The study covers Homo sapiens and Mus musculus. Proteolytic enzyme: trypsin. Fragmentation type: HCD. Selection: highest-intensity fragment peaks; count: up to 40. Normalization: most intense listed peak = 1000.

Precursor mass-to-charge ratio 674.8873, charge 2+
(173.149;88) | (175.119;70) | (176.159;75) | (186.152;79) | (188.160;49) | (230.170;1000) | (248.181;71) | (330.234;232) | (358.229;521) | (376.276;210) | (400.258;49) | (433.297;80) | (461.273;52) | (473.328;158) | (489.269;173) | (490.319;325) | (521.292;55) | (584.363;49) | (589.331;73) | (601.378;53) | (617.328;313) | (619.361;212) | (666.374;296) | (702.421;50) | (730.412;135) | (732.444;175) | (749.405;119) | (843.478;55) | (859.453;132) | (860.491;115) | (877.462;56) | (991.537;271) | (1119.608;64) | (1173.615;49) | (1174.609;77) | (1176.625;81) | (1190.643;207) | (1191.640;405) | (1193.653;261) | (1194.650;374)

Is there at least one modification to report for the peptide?
Modified: yes (a TMT 6/10/11-plex tag on the N-terminus and a TMT 6/10/11-plex tag on K8).

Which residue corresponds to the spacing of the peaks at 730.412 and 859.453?
The step is 129.041; glutamate (E) has residue mass 129.043 and matches it.

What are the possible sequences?
  [TMT6plex]-QMQLEGGK[TMT6plex] (confidence 0.99)

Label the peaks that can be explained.
376.276 [y1], 433.297 [y2], 490.319 [y3], 619.361 [y4], 732.444 [y5], 991.537 [y7], 358.229 [b1], 489.269 [b2], 617.328 [b3], 730.412 [b4], 859.453 [b5], 843.478 [y6-NH3], 330.234 [a1], 461.273 [a2], 589.331 [a3], 702.421 [a4], 666.374 [precursor-NH3^2], 230.170 [intact tag]